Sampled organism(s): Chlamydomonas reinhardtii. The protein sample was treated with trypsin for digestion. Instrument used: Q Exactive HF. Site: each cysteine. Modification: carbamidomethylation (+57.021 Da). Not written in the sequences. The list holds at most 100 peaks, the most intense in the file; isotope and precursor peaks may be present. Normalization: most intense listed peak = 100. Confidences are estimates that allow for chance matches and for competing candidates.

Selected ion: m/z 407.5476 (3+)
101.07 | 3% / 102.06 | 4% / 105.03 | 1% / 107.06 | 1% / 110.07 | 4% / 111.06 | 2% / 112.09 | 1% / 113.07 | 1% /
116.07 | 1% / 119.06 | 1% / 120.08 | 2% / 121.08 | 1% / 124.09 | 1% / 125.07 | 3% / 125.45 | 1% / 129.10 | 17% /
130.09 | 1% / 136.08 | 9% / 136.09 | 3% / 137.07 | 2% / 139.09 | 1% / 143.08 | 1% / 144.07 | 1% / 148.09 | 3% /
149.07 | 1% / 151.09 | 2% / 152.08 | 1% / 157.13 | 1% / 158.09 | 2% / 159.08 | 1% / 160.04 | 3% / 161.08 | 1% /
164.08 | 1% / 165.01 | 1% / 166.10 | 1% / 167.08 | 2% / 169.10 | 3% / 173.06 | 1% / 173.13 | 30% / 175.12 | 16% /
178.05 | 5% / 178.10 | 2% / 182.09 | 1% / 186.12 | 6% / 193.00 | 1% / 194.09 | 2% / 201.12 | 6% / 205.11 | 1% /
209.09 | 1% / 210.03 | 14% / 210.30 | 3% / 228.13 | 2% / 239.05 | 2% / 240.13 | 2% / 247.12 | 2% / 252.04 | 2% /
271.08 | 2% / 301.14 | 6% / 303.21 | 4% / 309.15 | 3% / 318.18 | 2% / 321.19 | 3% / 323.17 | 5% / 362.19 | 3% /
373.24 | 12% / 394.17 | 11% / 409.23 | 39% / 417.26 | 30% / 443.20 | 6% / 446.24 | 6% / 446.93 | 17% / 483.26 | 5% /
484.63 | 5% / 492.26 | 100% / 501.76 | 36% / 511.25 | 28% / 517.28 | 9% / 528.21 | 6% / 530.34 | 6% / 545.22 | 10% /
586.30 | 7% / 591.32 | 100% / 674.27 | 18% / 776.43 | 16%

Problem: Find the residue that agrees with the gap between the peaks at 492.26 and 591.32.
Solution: With a residue mass of 99.07, valine (V) matches the gap of 99.06.

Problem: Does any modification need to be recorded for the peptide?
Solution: No, none to report.

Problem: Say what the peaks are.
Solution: {"492.26": "y4", "591.32": "y5", "501.76": "y9-H2O^2", "173.13": "a2", "175.12": "y1", "136.08": "immonium Y", "446.24": "y8^2", "186.12": "GK internal", "201.12": "b2", "102.06": "immonium E", "158.09": "y1-NH3", "173.06": "DG internal", "112.09": "immonium R-NH3", "161.08": "y2-NH3^2"}

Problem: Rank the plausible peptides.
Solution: TVEDGKVGPYR
ID confidence: confident, 99%
Next best: none found

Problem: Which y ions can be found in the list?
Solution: y1, y4, y5 and y8.

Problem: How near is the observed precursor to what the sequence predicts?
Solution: Error +1.0 ppm vs. calculated m/z 407.5472.

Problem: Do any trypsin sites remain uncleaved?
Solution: 1, located after K6.